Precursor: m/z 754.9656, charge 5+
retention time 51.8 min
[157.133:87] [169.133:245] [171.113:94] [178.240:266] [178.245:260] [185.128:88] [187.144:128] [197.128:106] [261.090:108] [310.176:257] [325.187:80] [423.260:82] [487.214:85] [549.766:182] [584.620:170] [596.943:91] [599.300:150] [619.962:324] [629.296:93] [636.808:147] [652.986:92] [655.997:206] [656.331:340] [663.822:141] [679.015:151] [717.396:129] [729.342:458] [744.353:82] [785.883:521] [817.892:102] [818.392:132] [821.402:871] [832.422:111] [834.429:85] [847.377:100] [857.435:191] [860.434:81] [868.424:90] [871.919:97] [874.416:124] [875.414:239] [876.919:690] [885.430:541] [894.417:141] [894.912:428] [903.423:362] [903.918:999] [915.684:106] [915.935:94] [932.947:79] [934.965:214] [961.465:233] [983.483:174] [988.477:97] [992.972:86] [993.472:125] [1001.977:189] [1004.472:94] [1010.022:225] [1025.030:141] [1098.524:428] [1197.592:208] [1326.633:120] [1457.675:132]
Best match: LGSNDKEIMKELM[Oxidation]ENGPVQALMEVHEDFFLYK
Confidence in the match: more likely than not, 65%
Alternative assignments: LGSNDKEIM[Oxidation]KELMENGPVQALMEVHEDFFLYK (less likely, 35%)
The doubt is over which residue is modified.
Organism: Homo sapiens
Ion assignments, taking the likeliest candidate: 821.40 y13(2+), 876.92 y14-17(2+), 885.43 y14(2+), 785.88 y12(2+), 729.34 y11(2+), 1098.52 y8, 894.91 b16-17(2+), 903.42 b16(2+), 656.33 y16(3+) isotope, 310.18 y2, 169.13 int(PV-28), 961.47 y7, 934.97 y15(2+), 1197.59 y9, 656.00 y16(3+), 857.44 b8, 549.77 y8(2+), 983.48 y16(2+), 599.30 y9(2+), 894.42 b16-18(2+), 663.82 y10(2+), 1457.68 y11, 818.39 b14(2+) isotope, 717.40 y5, 993.47 b18-17(2+) isotope, 1326.63 y10, 832.42 y6, 261.09 int(ME), 197.13 int(PV), 817.89 b14(2+), 988.48 b9, 171.11 b2, 185.13 int(AL), 157.13 int(AL-28), 992.97 b18-17(2+), 487.21 b5, 744.35 b7, 423.26 y3, 325.19 int(PVQ)

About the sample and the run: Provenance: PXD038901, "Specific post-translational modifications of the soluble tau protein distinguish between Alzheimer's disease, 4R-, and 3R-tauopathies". The sample was obtained from Homo sapiens. The sample: material: post mortem brain cortex. The digestion used trypsin. Fragmentation by HCD; spectra measured on Orbitrap Fusion Lumos.